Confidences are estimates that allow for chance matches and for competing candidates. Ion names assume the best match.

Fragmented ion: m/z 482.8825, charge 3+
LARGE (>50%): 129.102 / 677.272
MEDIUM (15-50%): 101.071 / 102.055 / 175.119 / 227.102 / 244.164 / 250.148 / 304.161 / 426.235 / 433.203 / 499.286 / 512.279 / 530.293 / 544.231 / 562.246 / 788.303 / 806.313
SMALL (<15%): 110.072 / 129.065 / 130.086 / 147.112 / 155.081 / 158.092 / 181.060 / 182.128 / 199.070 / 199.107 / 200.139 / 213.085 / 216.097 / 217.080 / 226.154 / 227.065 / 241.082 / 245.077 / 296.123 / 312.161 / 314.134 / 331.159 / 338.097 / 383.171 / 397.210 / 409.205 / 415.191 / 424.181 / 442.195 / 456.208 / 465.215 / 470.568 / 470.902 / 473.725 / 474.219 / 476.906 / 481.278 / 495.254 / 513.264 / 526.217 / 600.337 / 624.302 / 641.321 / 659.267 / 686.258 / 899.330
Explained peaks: 175.119 y1 | 304.161 y2 | 433.203 y3 | 562.246 y4 | 677.272 y5 | 806.313 y6 | 200.139 b2 | 426.235 b4 | 513.264 b5 | 641.321 b6 | 158.092 y1-17 | 415.191 y3-18 | 544.231 y4-18 | 659.267 y5-18 | 788.303 y6-18 | 182.128 b2-18 | 409.205 b4-17 | 495.254 b5-18 | 624.302 b6-17 | 312.161 b6-18^2+ | 199.070 internal-ES-18 | 199.107 internal-PE-28 | 216.097 internal-SQ | 217.080 internal-ES | 227.065 internal-ED-18 | 227.102 internal-PE | 245.077 internal-ED | 296.123 internal-PES-18 | 314.134 internal-PES | 442.195 internal-PESQ | 686.258 internal-PESQED | 101.071 imm Q | 102.055 imm E
Match: KAPESQEDEEER
P(correct): 0.99
Calculated mass: 1445.6270 Da | Error: -0.9 ppm | Matched intensity: 58% | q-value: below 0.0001 | Protein match: Advanced glycosylation end product-specific receptor (Ager, Q62151) | Position in protein: 372-383 | Order taken from the database: K1-A2, P3-E4

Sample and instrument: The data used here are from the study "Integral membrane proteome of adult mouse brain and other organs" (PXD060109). Source species: Mus musculus. Conditions of this sample: genotype: wild type; material: lung; extract: integral membrane fraction (carbonate-extracted); time: adult. Digested with trypsin.